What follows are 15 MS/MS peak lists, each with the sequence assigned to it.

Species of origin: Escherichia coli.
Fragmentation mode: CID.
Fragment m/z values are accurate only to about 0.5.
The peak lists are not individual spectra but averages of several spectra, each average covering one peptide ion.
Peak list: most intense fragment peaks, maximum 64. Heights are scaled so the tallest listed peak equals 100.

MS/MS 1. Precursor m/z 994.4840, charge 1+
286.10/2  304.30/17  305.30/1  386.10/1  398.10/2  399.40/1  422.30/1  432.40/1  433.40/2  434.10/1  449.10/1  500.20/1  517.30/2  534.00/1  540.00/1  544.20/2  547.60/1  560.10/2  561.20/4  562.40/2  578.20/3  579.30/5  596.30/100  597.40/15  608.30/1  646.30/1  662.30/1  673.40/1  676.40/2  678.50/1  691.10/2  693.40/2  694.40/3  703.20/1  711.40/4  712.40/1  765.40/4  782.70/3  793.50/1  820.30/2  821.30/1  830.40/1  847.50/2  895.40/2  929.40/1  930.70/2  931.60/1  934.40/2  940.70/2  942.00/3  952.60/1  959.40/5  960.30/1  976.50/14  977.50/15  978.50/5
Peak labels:
304.30,y2 +ER
596.30,y4 +YE
711.40,y5 +D
976.50,precursor-H2O
977.50,precursor-NH3
597.40,y4 iso1
712.40,y5 iso1
First choice: VIADYEER
Match probability: 0.99
Not ruled out: none close
Intensity explained: 65%
Protein: Glycine--tRNA ligase beta subunit (glyS, P00961)

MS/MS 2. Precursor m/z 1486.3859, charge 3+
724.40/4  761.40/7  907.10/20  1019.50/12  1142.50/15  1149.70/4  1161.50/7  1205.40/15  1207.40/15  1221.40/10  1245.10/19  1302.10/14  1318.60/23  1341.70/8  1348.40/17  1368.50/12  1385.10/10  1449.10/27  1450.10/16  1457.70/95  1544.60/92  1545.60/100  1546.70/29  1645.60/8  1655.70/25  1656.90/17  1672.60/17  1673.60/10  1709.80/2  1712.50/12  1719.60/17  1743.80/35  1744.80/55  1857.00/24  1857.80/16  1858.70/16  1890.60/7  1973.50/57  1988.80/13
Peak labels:
1205.40,y10
1318.60,y11 +I
724.40,y12++ +E
1544.60,y13 +P
1672.60,y14 +Q
1743.80,y15 +A
1857.00,y16 +L
1545.60,y27++
1221.40,b11
1368.50,b12 +F
1988.80,b17
1719.60,b31++
1655.70,y14-NH3
1673.60,y14 iso1
1857.80,y16 iso1
First choice: VGQIDGEAWHQFSQQYNAQTQALLAQPEIANNPELYQEK
Match probability: 0.90
Not ruled out: none close
Intensity explained: 46%
Protein: Protein YdgA (ydgA, P77804)

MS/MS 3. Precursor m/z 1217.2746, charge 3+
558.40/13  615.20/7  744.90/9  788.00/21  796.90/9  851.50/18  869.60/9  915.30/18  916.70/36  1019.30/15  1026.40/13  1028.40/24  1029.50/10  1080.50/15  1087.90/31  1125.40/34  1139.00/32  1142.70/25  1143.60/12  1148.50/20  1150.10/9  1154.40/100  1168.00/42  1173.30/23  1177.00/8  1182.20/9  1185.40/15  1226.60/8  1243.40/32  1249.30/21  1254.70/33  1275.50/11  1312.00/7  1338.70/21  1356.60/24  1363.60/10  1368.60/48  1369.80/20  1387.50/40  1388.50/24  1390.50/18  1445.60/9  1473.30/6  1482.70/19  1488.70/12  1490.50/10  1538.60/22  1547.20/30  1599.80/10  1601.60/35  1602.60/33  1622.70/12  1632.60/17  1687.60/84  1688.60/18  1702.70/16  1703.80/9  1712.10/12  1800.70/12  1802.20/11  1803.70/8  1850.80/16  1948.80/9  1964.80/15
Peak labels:
915.30,y9
1028.40,y10 +I
1243.40,y12 +TN
1356.60,y13 +L
1599.80,y16 +SGV
1800.70,y18 +NS
1173.30,b11
1387.50,b13 +TL
1488.70,b14 +T
744.90,b14++
1601.60,b15 +L
1702.70,b16 +T
1026.40,b19++ +FNS
1254.70,b24++
1312.00,b25++ +N
1368.60,b26++ +I
1482.70,b28++ +DN
1547.20,b29++ +K
1087.90,b31+++ +PA
1687.60,b32++ +L
1154.40,b33+++ +S
1125.40,b32+++ or y11-NH3
1029.50,y10 iso1
1388.50,b13 iso1
1602.60,b15 iso1
1703.80,b16 iso1
First choice: Q[-17.0265]QPGHEGVTQQTLTLTFNSSGVLTNIDNKPALSGN
Match probability: 0.90
Not ruled out: none close
Intensity explained: 55%
Protein: Outer membrane protein assembly factor BamE (bamE, P0A937)

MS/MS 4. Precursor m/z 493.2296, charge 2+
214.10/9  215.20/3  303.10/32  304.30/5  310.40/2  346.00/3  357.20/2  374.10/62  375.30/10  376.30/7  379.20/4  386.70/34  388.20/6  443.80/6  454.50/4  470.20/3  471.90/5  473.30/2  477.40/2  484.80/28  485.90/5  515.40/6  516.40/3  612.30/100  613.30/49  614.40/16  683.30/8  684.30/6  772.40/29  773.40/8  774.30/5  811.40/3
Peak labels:
303.10,y2 +QR
612.30,y5 +PPD
772.40,y6 +C[+57.0215]
386.70,y6++
443.80,y7++ +N
214.10,b2 +VN
374.10,b3 +C[+57.0215]
683.30,b6 +PPD
811.40,b7 +Q
357.20,b3-NH3
375.30,b3 iso1
613.30,y5 iso1
773.40,y6 iso1
First choice: VNC[+57.0215]PPDQR
Match probability: 0.99
Not ruled out: none close
Intensity explained: 75%
Protein: Cell division protein ZapA (zapA, P0ADS2)

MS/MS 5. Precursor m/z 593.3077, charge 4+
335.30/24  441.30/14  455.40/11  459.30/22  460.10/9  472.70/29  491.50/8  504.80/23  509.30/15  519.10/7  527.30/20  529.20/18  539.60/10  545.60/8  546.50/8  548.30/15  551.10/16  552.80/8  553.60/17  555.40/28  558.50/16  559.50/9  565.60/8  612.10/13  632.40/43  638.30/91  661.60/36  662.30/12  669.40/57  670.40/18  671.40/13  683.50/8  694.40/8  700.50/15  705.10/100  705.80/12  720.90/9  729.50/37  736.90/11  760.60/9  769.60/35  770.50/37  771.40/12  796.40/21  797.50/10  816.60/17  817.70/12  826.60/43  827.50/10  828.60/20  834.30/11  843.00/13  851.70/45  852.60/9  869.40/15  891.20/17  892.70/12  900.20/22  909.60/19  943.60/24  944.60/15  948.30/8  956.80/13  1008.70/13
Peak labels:
669.40,y6
816.60,y7 +F
612.10,y11++
661.60,y12++ +V
705.10,y13++ +S
769.60,y14++ +E
826.60,y15++ +N
638.30,y17+++ +IF
632.40,b12++
729.50,b14++ +HG
851.70,b16++ +PF
459.30,y4 or b5
555.40,y5-NH3 or b6-NH3
900.20,y16++ or b17++
956.80,y17++ or b18++
670.40,y6 iso1
First choice: SGQSVIFNESVDHGPFPLAQLK
Match probability: 0.99
Not ruled out: none close
Intensity explained: 48%
Protein: Protein YdgA (ydgA, P77804)

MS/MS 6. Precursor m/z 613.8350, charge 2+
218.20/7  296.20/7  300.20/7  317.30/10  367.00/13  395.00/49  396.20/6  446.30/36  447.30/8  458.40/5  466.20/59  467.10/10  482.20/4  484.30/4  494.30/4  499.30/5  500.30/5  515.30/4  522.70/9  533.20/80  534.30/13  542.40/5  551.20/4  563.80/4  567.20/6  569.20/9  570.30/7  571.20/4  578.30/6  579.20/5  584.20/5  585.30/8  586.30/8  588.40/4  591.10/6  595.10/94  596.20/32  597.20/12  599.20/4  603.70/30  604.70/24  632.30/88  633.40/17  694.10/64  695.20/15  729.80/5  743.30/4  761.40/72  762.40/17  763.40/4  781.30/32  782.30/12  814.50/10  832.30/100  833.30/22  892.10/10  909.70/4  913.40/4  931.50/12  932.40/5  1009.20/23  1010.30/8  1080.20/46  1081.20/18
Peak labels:
218.20,y2 +AK
317.30,y3 +V
446.30,y4 +E
533.20,y5 +S
632.30,y6 +V
761.40,y7 +E
832.30,y8 +A
931.50,y9 +V
522.70,y10++ +I
296.20,b3 +Q[-17.0265]AI
395.00,b4 +V
466.20,b5 +A
595.10,b6 +E
694.10,b7 +V
781.30,b8 +S
1009.20,b10 +EV
300.20,y3-NH3
515.30,y5-H2O
743.30,y7-H2O
913.40,y9-H2O
578.30,b6-NH3
367.00,a4
567.20,a6
447.30,y4 iso1
467.10,b5 iso1
534.30,y5 iso1
596.20,b6 iso1
633.40,y6 iso1
695.20,b7 iso1
762.40,y7 iso1
782.30,b8 iso1
833.30,y8 iso1
932.40,y9 iso1
1010.30,b10 iso1
First choice: Q[-17.0265]AIVAEVSEVAK
Match probability: 0.99
Not ruled out: none close
Intensity explained: 78%
Protein: Large ribosomal subunit protein uL10 (rplJ, P0A7J3)

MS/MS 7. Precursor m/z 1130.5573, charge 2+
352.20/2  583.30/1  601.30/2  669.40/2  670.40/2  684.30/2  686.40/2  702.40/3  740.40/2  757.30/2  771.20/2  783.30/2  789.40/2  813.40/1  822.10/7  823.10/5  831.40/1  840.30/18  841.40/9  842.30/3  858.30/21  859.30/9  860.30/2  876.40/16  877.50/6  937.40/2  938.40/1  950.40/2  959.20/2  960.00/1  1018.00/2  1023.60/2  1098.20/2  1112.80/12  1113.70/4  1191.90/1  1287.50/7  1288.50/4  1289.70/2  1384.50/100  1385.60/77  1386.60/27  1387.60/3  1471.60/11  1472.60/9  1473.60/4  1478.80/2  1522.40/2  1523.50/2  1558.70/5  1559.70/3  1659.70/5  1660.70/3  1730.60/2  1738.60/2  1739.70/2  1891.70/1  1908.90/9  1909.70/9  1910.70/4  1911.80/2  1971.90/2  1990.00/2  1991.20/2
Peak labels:
783.30,y7
1287.50,y11
1384.50,y12 +P
1471.60,y13 +S
1558.70,y14 +S
1659.70,y15 +T
959.20,y17++ +WA
702.40,b6
789.40,b7 +S
876.40,b8 +S
1908.90,b17
684.30,b6-H2O
858.30,b8-H2O
859.30,b8-H2O iso1
877.50,b8 iso1
1288.50,y11 iso1
1385.60,y12 iso1
1472.60,y13 iso1
1559.70,y14 iso1
1660.70,y15 iso1
First choice: TLEWATSSPPPFYNFAVVPH
Match probability: 0.99
Not ruled out: none close
Intensity explained: 65%
Protein: Cytochrome bo(3) ubiquinol oxidase subunit 1 (cyoB, P0ABI8)

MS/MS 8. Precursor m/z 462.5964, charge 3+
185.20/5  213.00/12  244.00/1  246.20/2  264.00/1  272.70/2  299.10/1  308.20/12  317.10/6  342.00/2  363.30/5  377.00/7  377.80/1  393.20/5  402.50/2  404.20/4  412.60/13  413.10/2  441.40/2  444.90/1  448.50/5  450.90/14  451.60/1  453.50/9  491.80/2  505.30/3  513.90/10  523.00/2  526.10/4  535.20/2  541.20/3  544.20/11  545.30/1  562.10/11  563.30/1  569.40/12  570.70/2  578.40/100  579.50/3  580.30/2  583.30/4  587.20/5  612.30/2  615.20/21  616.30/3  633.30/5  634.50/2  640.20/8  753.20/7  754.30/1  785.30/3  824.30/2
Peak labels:
404.20,y4
505.30,y5 +T
562.10,y6 +G
633.30,y7 +A
587.20,y12++
213.00,b2 +VI
342.00,b3 +E
583.30,b5 +LQ
640.20,b6 +G
753.20,b7 +I
412.60,b8++ +A
491.80,b10++ +GT
535.20,b11++ +S
570.70,b12++ +A
544.20,y6-H2O
615.20,y7-H2O
308.20,y7-H2O++
513.90,y11-H2O++
578.40,y12-H2O++
185.20,a2
545.30,y6-H2O iso1
616.30,y7-H2O iso1
754.30,b7 iso1
First choice: VIELQGIAGTSAAR
Match probability: 0.99
Not ruled out: none close
Intensity explained: 70%
Protein: Ribose import binding protein RbsB (rbsB, P02925)

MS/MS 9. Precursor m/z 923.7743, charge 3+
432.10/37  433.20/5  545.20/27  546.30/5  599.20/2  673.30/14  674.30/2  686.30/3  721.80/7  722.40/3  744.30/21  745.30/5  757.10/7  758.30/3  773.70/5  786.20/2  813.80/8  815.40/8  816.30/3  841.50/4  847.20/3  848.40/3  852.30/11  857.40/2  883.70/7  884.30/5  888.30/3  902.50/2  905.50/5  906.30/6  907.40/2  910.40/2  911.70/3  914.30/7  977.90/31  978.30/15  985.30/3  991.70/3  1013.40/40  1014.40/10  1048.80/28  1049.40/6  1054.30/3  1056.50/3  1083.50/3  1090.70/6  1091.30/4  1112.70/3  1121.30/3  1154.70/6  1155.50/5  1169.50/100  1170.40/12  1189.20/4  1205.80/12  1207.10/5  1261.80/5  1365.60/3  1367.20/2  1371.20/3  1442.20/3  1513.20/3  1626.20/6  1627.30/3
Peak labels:
432.10,y3 +PC[+57.0215]R
545.20,y4 +L
673.30,y5 +Q
744.30,y6 +A
815.40,y7 +A
1056.50,y10 +AAV
686.30,b12++
721.80,b13++ +A
813.80,b15++ +AL
857.40,b16++ +S
977.90,b19++ +AAV
1013.40,b20++ +A
1048.80,b21++ +A
1169.50,b23++ +QL
1054.30,b9-H2O
433.20,y3 iso1
546.30,y4 iso1
674.30,y5 iso1
745.30,y6 iso1
816.30,y7 iso1
First choice: Q[-17.0265]FHEANNM[+15.9949]TDALAALSAAVAAQLPC[+57.0215]R
Match probability: 0.90
Not ruled out: none close
Intensity explained: 62%
Protein: Aminopeptidase N (pepN, P04825)

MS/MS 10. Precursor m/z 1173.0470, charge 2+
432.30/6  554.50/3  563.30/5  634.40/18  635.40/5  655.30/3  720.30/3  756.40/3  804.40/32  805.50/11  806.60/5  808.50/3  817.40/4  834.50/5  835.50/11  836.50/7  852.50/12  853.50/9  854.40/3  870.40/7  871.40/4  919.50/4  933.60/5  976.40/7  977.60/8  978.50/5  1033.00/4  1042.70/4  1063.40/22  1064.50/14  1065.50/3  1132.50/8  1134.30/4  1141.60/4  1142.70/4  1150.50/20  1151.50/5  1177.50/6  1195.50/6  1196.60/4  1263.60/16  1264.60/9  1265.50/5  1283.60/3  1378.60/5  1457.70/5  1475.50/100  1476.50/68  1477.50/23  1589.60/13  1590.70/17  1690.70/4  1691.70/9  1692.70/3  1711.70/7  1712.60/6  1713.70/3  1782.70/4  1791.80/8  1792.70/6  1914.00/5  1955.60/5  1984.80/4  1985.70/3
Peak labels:
432.30,y3 +AWR
563.30,y4 +M
634.40,y5 +A
804.40,y7 +GI
919.50,y8 +D
976.40,y9 +G
1063.40,y10 +S
1150.50,y11 +S
1263.60,y12 +I
1378.60,y13 +D
1475.50,y14 +P
1589.60,y15 +N
1690.70,y16 +T
1791.80,y17 +T
655.30,b5
756.40,b6 +T
870.40,b7 +N
1195.50,b10 +PDI
1711.70,b16
1782.70,b17 +A
1984.80,b19 +MA
1132.50,y11-H2O
1457.70,y14-H2O
852.50,b7-H2O
1177.50,b10-H2O
635.40,y5 iso1
805.50,y7 iso1
871.40,b7 iso1
1151.50,y11 iso1
1196.60,b10 iso1
1476.50,y14 iso1
1712.60,b16 iso1
1792.70,y17 iso1
1985.70,b19 iso1
First choice: VYQYTTNPDISSGDGIAMAWR
Match probability: 0.99
Not ruled out: none close
Intensity explained: 70%
Protein: L-aspartate oxidase (nadB, P10902)

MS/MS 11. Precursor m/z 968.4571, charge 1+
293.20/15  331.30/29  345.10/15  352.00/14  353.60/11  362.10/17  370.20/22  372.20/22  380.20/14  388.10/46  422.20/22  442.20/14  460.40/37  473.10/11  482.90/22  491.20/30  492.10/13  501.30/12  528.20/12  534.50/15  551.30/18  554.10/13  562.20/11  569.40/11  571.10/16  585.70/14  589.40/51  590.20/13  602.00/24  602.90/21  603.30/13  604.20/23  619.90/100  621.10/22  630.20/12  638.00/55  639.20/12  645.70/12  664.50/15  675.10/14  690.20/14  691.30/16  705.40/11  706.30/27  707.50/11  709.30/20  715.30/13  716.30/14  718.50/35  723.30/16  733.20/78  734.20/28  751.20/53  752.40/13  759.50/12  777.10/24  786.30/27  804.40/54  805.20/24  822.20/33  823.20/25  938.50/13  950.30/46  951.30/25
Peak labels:
331.30,y3 +LAK
460.40,y4 +E
589.40,y5 +E
718.50,y6 +E
380.20,b3 +SYE
751.20,b6 +EEL
822.20,b7 +A
491.20,b4-H2O
733.20,b6-H2O
804.40,b7-H2O
723.30,a6
492.10,b4-H2O iso1
734.20,b6-H2O iso1
First choice: SYEEELAK
Match probability: 0.99
Not ruled out: none close
Intensity explained: 32%
Protein: Maltose/maltodextrin-binding periplasmic protein (malE, P0AEX9)

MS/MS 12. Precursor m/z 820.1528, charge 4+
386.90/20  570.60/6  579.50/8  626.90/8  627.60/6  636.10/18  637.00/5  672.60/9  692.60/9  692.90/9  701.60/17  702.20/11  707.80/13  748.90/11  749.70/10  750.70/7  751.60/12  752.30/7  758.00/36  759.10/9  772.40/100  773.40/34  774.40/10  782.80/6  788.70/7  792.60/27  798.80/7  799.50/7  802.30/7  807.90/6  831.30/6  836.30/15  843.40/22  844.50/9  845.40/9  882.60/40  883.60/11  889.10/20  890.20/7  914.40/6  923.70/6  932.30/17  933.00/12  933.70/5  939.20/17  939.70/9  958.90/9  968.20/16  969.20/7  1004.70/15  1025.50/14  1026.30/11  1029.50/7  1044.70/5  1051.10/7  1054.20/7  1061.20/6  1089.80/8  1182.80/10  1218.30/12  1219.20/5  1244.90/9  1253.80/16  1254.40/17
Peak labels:
772.40,y7
386.90,y7++
843.40,y8 +A
914.40,y9 +A
1029.50,y10 +D
672.60,y14++
707.80,y15++ +A
751.60,y16++ +S
882.60,y18++ +FD
939.20,y19++ +I
1004.70,y20++ +M
1061.20,y21++ +I
1044.70,b11
579.50,b12++ +L
636.10,b13++ +I
701.60,b14++ +M
758.00,b15++ +I
889.10,b17++ +FD
968.20,b19++ +SA
1054.20,b21++ +DG
1089.80,b22++ +A
1182.80,b24++ +AD
1218.30,b25++ +A
1253.80,b26++ +A
773.40,y7 iso1
844.50,y8 iso1
First choice: VSVGDKTQTGALIMIFDSADGAADAAPAQAEEK
Match probability: 0.99
Not ruled out: none close
Intensity explained: 58%
Protein: Dihydrolipoyllysine-residue acetyltransferase component of pyruvate dehydrogenase complex (aceF, P06959)

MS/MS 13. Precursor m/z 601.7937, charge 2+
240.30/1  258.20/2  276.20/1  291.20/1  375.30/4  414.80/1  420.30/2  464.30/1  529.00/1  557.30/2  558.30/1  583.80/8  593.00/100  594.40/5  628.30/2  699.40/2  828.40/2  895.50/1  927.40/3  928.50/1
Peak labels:
291.20,y3 +SGK
699.40,y7
828.40,y8 +E
927.40,y9 +V
276.20,b2 +QF
375.30,b3 +V
258.20,b2-H2O
593.00,precursor-H2O++
928.50,y9 iso1
First choice: QFVEAAHESGK
Match probability: 0.99
Not ruled out: none close
Intensity explained: 82%
Protein: Uncharacterized oxidoreductase YgjR (ygjR, P42599)

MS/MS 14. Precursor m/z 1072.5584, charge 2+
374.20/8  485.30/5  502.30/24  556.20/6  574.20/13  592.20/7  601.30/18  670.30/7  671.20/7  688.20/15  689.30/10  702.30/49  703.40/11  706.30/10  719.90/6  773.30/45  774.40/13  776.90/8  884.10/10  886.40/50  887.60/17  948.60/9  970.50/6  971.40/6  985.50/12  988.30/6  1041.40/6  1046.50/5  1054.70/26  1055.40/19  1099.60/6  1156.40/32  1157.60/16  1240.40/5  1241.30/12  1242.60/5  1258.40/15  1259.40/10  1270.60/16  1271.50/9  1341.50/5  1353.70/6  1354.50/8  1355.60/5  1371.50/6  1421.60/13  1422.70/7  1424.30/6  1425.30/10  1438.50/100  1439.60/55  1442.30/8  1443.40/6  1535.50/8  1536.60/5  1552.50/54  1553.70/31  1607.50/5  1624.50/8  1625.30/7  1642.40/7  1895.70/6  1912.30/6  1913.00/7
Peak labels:
374.20,y4
502.30,y5 +Q
601.30,y6 +V
702.30,y7 +T
773.30,y8 +A
886.40,y9 +L
985.50,y10 +V
1099.60,y11 +N
1156.40,y12 +G
1270.60,y13 +N
1341.50,y14 +A
671.20,y14++
1438.50,y15 +P
719.90,y15++
1552.50,y16 +N
776.90,y16++
884.10,y18++ +TI
948.60,y19++ +E
592.20,b5
706.30,b6 +N
988.30,b9 +PAN
1258.40,b12 +GNV
1371.50,b13 +L
1913.00,b19
485.30,y5-NH3
1421.60,y15-NH3
574.20,b5-H2O
688.20,b6-H2O
970.50,b9-H2O
1240.40,b12-H2O
1241.30,b12-NH3
1353.70,b13-H2O
1354.50,b13-NH3
703.40,y7 iso1
774.40,y8 iso1
887.60,y9 iso1
1157.60,y12 iso1
1259.40,b12 iso1
1271.50,y13 iso1
1355.60,b13-NH3 iso1
1422.70,y15-NH3 iso1
1439.60,y15 iso1
1553.70,y16 iso1
First choice: TFETINPANGNVLATVQAAGR
Match probability: 0.99
Not ruled out: none close
Intensity explained: 82%
Protein: Betaine aldehyde dehydrogenase (betB, P17445)

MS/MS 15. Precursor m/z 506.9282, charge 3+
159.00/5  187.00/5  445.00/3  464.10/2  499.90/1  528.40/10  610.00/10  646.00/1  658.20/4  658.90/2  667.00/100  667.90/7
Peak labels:
528.40,y10++
610.00,y11++ +Y
667.00,y12++ +N
445.00,y12+++
159.00,a2
First choice: SVNYGPLGYIHNGK
Match probability: 0.90
Not ruled out: none close
Intensity explained: 86%
Protein: L-asparaginase 2 (ansB, P00805)